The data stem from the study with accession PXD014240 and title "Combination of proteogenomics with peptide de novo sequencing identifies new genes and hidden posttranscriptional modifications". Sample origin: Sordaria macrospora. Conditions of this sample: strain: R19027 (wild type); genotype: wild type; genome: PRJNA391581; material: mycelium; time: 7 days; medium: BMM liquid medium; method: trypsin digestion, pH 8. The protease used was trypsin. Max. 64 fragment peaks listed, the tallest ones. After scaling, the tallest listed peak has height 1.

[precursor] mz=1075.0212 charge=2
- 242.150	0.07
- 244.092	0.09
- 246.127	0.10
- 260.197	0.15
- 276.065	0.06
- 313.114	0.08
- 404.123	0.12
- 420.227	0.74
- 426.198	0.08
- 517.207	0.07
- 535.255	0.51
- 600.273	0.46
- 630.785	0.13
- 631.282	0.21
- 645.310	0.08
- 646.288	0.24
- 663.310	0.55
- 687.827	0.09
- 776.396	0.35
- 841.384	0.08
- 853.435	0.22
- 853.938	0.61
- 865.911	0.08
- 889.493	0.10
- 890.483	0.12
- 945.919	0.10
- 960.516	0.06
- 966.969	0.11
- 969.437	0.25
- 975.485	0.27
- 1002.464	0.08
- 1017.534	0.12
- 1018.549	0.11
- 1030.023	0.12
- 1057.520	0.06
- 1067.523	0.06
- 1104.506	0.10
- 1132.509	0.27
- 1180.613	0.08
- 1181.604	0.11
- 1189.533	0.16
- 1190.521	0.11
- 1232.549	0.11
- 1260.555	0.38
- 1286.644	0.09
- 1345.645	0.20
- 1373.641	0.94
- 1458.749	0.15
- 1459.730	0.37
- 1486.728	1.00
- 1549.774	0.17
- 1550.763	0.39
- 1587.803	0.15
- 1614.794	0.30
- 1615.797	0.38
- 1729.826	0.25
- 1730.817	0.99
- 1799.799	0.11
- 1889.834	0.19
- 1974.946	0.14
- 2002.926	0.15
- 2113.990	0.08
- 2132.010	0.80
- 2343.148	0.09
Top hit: AEQDRPGSQYGALIQDC(+57.02)IK, probability 0.99
Modifications: carbamidomethylation on C17
Error: +0.4 ppm
Explained intensity: 60%
Source protein: Uridylate kinase (SMACR_00632, A0A8S8ZXP7)
Protein positions: 173-191
Protein's organism: Sordaria macrospora
Peak assignments: 242.150 (internal IQ), 244.092 (internal QD), 260.197 (y2), 276.065 (internal DC(+57.02)), 404.123 (internal QDC(+57.02)), 420.227 (y3), 517.207 (internal IQDC(+57.02)), 535.255 (y4), 600.273 (b5), 630.785 (b12²⁺), 645.310 (y5-H2O), 646.288 (y5-NH3), 663.310 (y5), 776.396 (y6), 841.384 (b8), 853.435 (y15²⁺), 889.493 (y7), 960.516 (y8), 969.437 (b9), 1017.534 (y9), 1104.506 (a10), 1132.509 (b10), 1180.613 (y10), 1189.533 (b11), 1260.555 (b12), 1345.645 (a13), 1373.641 (b13), 1486.728 (b14), 1549.774 (y14), 1614.794 (b15), 1615.797 (b15 isotope), 1729.826 (b16), 1889.834 (b17), 2002.926 (b18)